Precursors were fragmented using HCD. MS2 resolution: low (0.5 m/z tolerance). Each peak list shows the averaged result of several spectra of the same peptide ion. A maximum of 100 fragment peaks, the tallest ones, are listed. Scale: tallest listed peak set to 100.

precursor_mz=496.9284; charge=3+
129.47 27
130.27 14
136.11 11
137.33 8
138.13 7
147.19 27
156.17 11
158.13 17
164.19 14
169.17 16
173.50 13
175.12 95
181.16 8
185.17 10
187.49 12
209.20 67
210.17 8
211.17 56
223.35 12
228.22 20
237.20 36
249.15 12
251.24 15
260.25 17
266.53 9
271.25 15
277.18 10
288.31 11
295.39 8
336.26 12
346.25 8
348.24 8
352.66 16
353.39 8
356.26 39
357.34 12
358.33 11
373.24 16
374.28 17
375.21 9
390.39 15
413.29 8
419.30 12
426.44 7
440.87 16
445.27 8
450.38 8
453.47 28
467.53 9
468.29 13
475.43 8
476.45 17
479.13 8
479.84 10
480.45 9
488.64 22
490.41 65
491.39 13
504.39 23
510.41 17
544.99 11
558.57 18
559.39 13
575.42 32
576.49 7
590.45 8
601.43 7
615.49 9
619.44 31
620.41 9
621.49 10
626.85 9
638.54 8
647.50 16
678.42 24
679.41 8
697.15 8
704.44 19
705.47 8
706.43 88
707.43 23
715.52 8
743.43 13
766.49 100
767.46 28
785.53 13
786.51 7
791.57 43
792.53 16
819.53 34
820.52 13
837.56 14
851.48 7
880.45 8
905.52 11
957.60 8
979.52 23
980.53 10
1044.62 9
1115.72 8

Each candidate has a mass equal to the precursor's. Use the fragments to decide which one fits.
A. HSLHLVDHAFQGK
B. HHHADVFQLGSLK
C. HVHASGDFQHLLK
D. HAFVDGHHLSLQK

Option C. The number of matched b and y ions is 5 for A, 7 for B, 28 for C and 7 for D.

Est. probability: 0.99
Assignments: 147.19 [y1], 209.20 [a2], 223.35 [b4(2+)], 237.20 [b2], 260.25 [y2], 295.39 [b6(2+)], 346.25 [a3], 352.66 [b7(2+)], 356.26 [b3-H2O], 357.34 [b3-H2O+i], 374.28 [b3], 426.44 [b8(2+)], 445.27 [b4], 490.41 [b9(2+)], 510.41 [y4], 558.57 [y10(2+)], 615.49 [b11(2+)], 626.85 [y11(2+)], 638.54 [y5], 704.44 [b7], 705.47 [b7+i], 785.53 [y6], 786.51 [y6+i], 851.48 [b8], 957.60 [y8], 979.52 [b9], 980.53 [b9+i], 1044.62 [y9], 1115.72 [y10]